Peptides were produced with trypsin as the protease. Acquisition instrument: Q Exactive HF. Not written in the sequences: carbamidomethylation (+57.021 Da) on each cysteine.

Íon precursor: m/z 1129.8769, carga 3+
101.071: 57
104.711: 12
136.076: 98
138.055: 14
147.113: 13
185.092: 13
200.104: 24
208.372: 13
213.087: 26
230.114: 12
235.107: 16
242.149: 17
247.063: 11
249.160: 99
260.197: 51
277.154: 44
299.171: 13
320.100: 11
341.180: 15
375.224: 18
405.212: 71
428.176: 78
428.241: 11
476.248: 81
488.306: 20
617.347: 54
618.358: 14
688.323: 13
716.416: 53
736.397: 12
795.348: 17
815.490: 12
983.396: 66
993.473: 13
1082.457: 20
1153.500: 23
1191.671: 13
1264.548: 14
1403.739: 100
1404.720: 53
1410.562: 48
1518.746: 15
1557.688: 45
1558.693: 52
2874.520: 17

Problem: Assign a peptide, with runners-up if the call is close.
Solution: YLQAVGMFRDFNDPSQDPDFTQVVELDLK, 0.99

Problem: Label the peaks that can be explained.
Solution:
- y1, 147.113
- y2, 260.197
- y3, 375.224
- y4, 488.306
- y5, 617.347
- y6, 716.416
- y7, 815.490
- y10, 1191.671
- y12, 1403.739
- y13, 1518.746
- b2, 277.154
- b3, 405.212
- b4, 476.248
- a2, 249.160
- int PS, 185.092
- int QA, 200.104
- int DP, 213.087
- int TQ, 230.114
- int LQ, 242.149
- int QAV, 299.171
- int DPSQ, 428.176
- int PDFTQV, 688.323
- Imm-Q, 101.071
- Imm-Y, 136.076

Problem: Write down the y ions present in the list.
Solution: y1, y2, y3, y4, y5, y6, y7, y10, y12 and y13.

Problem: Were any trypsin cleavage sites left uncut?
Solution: 1 altogether: after R9.